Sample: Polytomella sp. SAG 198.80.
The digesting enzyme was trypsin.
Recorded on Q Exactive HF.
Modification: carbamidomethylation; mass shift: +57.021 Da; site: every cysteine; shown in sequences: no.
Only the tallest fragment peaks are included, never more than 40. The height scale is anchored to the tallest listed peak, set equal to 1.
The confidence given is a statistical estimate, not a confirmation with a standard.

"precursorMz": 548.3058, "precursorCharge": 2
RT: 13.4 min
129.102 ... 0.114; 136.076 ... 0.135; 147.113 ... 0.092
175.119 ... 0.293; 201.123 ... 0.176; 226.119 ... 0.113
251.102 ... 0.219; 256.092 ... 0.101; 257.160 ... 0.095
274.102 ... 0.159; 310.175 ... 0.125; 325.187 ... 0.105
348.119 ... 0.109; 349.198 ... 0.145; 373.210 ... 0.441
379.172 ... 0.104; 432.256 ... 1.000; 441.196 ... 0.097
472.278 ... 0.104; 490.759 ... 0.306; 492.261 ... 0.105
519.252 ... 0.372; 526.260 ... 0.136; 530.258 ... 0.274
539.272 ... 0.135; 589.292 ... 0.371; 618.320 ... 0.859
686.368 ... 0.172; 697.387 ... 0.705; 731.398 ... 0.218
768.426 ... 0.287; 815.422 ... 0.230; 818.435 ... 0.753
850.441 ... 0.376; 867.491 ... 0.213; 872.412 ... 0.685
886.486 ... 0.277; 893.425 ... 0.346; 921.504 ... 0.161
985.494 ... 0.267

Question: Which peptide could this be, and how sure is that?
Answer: EVVAPQVPEK
Conf.: 99%
Close rivals: none in contention

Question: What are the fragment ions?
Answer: 697.387 (y6) | 373.210 (y3) | 768.426 (y7) | 867.491 (y8) | 201.123 (a2) | 349.198 (y6²⁺) | 310.175 (b3-H2O) | 129.102 (y1-H2O) | 325.187 (int PQV) | 472.278 (y4) | 147.113 (y1)

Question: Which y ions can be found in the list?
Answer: y1, y3, y4, y6, y7 and y8.